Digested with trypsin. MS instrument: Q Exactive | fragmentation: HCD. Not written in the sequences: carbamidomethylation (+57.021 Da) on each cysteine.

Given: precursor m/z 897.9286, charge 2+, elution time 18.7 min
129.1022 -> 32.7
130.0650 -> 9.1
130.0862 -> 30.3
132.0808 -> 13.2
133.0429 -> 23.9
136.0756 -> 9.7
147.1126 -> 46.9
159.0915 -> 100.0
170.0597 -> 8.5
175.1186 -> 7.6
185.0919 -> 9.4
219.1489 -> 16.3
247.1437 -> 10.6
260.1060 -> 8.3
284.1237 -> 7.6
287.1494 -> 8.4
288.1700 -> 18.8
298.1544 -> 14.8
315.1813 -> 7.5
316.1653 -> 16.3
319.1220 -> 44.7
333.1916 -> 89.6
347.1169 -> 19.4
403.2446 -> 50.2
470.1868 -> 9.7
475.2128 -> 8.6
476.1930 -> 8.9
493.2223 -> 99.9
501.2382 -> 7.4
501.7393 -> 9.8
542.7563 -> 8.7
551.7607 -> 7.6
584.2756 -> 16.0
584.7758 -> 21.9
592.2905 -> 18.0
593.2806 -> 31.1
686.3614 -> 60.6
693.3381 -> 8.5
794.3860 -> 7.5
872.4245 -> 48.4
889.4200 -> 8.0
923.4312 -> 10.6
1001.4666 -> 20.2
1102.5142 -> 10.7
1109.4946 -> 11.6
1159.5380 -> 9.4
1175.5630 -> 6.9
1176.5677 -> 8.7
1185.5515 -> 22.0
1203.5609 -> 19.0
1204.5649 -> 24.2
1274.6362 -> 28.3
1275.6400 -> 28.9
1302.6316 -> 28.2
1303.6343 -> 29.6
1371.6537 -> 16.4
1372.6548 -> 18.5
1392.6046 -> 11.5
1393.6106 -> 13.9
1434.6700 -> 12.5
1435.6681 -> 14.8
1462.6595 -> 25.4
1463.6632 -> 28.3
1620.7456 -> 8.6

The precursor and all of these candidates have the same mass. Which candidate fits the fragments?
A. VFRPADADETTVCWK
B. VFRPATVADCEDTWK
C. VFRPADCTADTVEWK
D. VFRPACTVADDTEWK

Option A: VFRPADADETTVCWK.

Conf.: secure, 99%
Assignments:
159.09: imm(W)
493.22: y3
333.19: y2
686.36: b6
403.24: b3
872.42: b8
147.11: y1
319.12: internal-CW-CO
129.10: y1-H2O
593.28: b11-H2O^2
130.09: y1-NH3
1303.63: b12 isotope
1275.64: a12 isotope
1274.64: a12
1463.66: b13 isotope
1302.63: b12
1462.66: b13
1204.56: b11 isotope
133.04: imm(C(cam))
1185.55: b11-H2O
1001.47: b9
347.12: internal-CW
1203.56: b11
592.29: y4
316.17: y2-NH3
219.15: a2
1435.67: a13 isotope
1393.61: y12 isotope
1434.67: a13
1109.49: y9
1392.60: y12
1102.51: b10
247.14: b2
923.43: y7
470.19: internal-PADAD
476.19: y3-NH3
542.76: b10-H2O^2
1176.57: a11 isotope
475.21: y3-H2O
693.34: y5
260.11: internal-VC
889.42: parent-NH3^2
551.76: b10^2
284.12: internal-PAD
794.39: y6
315.18: y2-H2O
501.24: b9^2
1175.56: a11